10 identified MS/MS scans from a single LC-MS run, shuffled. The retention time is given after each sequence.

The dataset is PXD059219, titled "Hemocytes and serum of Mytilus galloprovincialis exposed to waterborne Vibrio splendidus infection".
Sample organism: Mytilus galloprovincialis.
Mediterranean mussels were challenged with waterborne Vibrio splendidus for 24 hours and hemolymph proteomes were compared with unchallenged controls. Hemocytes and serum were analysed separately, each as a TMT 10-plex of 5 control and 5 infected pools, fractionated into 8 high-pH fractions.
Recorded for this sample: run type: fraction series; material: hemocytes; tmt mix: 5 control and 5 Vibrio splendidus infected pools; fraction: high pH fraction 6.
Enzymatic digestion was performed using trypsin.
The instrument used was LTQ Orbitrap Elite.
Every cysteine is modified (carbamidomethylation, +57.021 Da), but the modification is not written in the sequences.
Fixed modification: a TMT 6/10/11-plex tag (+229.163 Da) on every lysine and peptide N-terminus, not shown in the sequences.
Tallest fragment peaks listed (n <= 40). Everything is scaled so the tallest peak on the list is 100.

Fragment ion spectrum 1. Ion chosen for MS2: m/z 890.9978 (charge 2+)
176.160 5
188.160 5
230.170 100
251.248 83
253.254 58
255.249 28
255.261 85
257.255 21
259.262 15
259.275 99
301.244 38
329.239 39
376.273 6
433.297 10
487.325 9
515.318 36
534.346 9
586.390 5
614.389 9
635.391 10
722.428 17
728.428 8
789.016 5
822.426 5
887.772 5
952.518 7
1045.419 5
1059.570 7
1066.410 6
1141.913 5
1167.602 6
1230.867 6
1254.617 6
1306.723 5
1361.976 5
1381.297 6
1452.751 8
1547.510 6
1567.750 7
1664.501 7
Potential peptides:
1) VWVNTTESTTGK - 0.99
Ion assignments: 230.170 -> tag ion, 301.244 -> a_1, 329.239 -> b_1, 376.273 -> y_1, 433.297 -> y_2, 487.325 -> a_2, 515.318 -> b_2, 534.346 -> y_3, 586.390 -> a_3, 614.389 -> b_3, 635.391 -> y_4, 722.428 -> y_5, 728.428 -> b_4, 952.518 -> y_7, 1059.570 -> b_7, 1167.602 -> y_9, 1452.751 -> y_11
Eluted at 101.8 min

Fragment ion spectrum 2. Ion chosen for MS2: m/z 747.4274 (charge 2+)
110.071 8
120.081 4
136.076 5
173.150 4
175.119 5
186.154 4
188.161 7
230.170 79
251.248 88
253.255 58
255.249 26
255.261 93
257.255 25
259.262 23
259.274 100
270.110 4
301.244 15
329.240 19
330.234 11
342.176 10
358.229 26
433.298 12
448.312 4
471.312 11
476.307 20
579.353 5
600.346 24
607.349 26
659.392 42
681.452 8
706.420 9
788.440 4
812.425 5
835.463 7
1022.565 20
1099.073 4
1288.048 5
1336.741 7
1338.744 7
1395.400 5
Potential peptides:
1) VFMVEPEGK - 0.99
Ion assignments: 120.081 -> imm(F), 230.170 -> tag ion, 301.244 -> a_1, 329.240 -> b_1, 433.298 -> y_2, 448.312 -> a_2, 476.307 -> b_2, 579.353 -> a_3, 607.349 -> b_3, 659.392 -> y_4, 706.420 -> b_4, 788.440 -> y_5, 835.463 -> b_5
Eluted at 121.1 min

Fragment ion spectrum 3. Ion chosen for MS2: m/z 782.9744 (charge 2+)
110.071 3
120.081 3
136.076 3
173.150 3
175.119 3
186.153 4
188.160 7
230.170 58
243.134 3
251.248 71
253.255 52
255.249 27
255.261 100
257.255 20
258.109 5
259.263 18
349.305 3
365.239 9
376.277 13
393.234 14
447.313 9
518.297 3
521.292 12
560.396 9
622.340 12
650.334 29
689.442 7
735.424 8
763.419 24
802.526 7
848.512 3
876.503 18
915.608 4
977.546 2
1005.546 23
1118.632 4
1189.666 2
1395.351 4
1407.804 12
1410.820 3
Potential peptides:
1) YQELLELAK - 0.99
Ion assignments: 136.076 -> imm(Y), 230.170 -> tag ion, 365.239 -> a_1, 376.277 -> y_1, 393.234 -> b_1, 447.313 -> y_2, 521.292 -> b_2, 560.396 -> y_3, 622.340 -> a_3, 650.334 -> b_3, 689.442 -> y_4, 735.424 -> a_4, 763.419 -> b_4, 802.526 -> y_5, 848.512 -> a_5, 876.503 -> b_5, 915.608 -> y_6, 977.546 -> a_6, 1005.546 -> b_6, 1118.632 -> b_7, 1189.666 -> b_8
Eluted at 153.0 min

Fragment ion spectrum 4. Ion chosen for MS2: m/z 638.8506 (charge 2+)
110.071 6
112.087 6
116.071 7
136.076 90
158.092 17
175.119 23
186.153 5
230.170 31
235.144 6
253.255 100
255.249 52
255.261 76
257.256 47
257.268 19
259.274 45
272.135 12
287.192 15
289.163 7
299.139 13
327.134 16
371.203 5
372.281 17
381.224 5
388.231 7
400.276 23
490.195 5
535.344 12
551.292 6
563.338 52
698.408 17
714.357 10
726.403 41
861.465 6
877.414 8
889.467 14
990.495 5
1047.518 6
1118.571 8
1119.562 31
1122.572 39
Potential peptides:
1) GLYYYVGGR - 0.99
Ion assignments: 112.087 -> imm(R-NH3), 136.076 -> imm(Y), 158.092 -> y_1-NH3, 175.119 -> y_1, 230.170 -> tag ion, 272.135 -> y_3-NH3, 287.192 -> b_1, 289.163 -> y_3, 371.203 -> y_4-NH3, 372.281 -> a_2, 388.231 -> y_4, 400.276 -> b_2, 490.195 -> internal-YYY, 535.344 -> a_3, 551.292 -> y_5, 563.338 -> b_3, 698.408 -> a_4, 714.357 -> y_6, 726.403 -> b_4, 877.414 -> y_7, 889.467 -> b_5
Eluted at 108.9 min

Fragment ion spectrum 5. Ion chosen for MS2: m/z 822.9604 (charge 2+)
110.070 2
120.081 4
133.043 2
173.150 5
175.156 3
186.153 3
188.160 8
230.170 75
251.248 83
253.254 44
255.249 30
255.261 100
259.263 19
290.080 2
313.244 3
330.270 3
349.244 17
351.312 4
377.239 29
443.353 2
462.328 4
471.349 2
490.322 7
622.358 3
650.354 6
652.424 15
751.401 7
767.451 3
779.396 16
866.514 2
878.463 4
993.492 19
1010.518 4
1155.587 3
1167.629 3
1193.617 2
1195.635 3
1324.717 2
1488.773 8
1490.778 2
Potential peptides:
1) FICEVDKIY - 0.99
Ion assignments: 120.081 -> imm(F), 133.043 -> imm(C(cam)), 230.170 -> tag ion, 349.244 -> a_1, 377.239 -> b_1, 462.328 -> a_2, 490.322 -> b_2, 622.358 -> a_3, 650.354 -> b_3, 652.424 -> y_3, 751.401 -> a_4, 767.451 -> y_4, 779.396 -> b_4, 866.514 -> y_5, 878.463 -> b_5, 993.492 -> b_6, 1155.587 -> y_7
Eluted at 145.4 min

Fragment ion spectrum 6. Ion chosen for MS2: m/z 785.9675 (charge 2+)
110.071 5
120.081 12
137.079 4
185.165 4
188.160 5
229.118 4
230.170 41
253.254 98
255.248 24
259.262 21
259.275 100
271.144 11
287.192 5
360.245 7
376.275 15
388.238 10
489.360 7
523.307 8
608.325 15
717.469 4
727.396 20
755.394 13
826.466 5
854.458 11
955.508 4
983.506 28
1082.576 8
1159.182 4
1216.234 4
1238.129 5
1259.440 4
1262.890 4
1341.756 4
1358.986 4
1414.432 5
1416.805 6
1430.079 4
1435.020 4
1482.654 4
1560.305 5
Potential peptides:
1) GTYGFVEVIK - 0.99
Ion assignments: 120.081 -> imm(F), 230.170 -> tag ion, 287.192 -> b_1, 360.245 -> a_2, 376.275 -> y_1, 388.238 -> b_2, 489.360 -> y_2, 523.307 -> a_3, 608.325 -> b_4, 717.469 -> y_4, 727.396 -> a_5, 755.394 -> b_5, 826.466 -> a_6, 854.458 -> b_6, 955.508 -> a_7, 983.506 -> b_7, 1082.576 -> b_8
Eluted at 134.0 min

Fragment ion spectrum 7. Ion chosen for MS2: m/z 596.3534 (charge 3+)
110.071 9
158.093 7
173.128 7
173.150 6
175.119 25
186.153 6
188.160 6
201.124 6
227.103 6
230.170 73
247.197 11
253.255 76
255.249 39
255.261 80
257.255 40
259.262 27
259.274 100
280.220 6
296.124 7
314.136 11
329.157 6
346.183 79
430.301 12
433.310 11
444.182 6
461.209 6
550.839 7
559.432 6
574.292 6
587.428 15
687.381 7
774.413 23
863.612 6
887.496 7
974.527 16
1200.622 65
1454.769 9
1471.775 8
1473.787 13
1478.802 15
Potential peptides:
1) KPESISLIDGNR - 0.99
Ion assignments: 158.093 -> y_1-NH3, 175.119 -> y_1, 230.170 -> tag ion, 296.124 -> internal-PES-H2O, 314.136 -> internal-PES, 329.157 -> y_3-NH3, 346.183 -> y_3, 444.182 -> y_4-NH3, 461.209 -> y_4, 550.839 -> b_6++, 559.432 -> a_1, 574.292 -> y_5, 587.428 -> b_1, 687.381 -> y_6, 774.413 -> y_7, 887.496 -> y_8, 974.527 -> y_9, 1200.622 -> y_11
Eluted at 92.3 min

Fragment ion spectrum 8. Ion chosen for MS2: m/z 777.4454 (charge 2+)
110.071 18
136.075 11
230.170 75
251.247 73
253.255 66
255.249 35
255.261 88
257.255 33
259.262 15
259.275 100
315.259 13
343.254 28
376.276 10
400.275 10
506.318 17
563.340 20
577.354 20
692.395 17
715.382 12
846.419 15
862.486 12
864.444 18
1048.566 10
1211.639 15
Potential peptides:
1) IYALGDVCGK - 0.99
Ion assignments: 136.075 -> imm(Y), 230.170 -> tag ion, 315.259 -> a_1, 343.254 -> b_1, 376.276 -> y_1, 506.318 -> b_2, 577.354 -> b_3, 692.395 -> y_4, 862.486 -> b_6, 864.444 -> y_6, 1048.566 -> y_8, 1211.639 -> y_9
Eluted at 123.2 min

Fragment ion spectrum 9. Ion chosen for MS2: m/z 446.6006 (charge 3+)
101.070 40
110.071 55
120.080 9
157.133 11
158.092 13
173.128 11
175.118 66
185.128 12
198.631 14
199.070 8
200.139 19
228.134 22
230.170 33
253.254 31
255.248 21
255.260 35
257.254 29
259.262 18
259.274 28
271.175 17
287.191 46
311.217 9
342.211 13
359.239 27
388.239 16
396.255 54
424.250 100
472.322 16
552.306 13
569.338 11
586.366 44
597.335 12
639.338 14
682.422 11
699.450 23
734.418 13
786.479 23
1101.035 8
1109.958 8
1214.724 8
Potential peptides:
1) GHQSLNLALR - 0.99
Ion assignments: 101.070 -> imm(Q), 110.071 -> imm(H), 157.133 -> internal-LA-CO, 158.092 -> y_1-NH3, 175.118 -> y_1, 185.128 -> internal-LA, 200.139 -> internal-LN-CO, 228.134 -> internal-LN, 230.170 -> tag ion, 271.175 -> y_2-NH3, 287.191 -> b_1, 342.211 -> y_3-NH3, 359.239 -> y_3, 396.255 -> a_2, 424.250 -> b_2, 472.322 -> y_4, 552.306 -> b_3, 569.338 -> y_5-NH3, 586.366 -> y_5, 639.338 -> b_4, 682.422 -> y_6-NH3, 699.450 -> y_6, 734.418 -> b_5-H2O, 786.479 -> y_7
Eluted at 67.7 min

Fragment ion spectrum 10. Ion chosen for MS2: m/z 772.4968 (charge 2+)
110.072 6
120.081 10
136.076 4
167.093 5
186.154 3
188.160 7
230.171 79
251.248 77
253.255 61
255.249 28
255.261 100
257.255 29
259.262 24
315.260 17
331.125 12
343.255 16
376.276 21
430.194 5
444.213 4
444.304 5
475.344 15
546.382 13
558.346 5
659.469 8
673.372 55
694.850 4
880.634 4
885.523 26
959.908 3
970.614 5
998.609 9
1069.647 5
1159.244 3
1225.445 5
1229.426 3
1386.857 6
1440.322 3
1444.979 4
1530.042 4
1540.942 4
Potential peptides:
1) ITNDVILAVK - 0.99
Ion assignments: 230.171 -> tag ion, 315.260 -> a_1, 331.125 -> internal-TND, 343.255 -> b_1, 376.276 -> y_1, 430.194 -> internal-TNDV, 444.304 -> b_2, 475.344 -> y_2, 546.382 -> y_3, 558.346 -> b_3, 659.469 -> y_4, 673.372 -> b_4, 885.523 -> b_6, 970.614 -> a_7, 998.609 -> b_7, 1069.647 -> b_8
Eluted at 138.6 min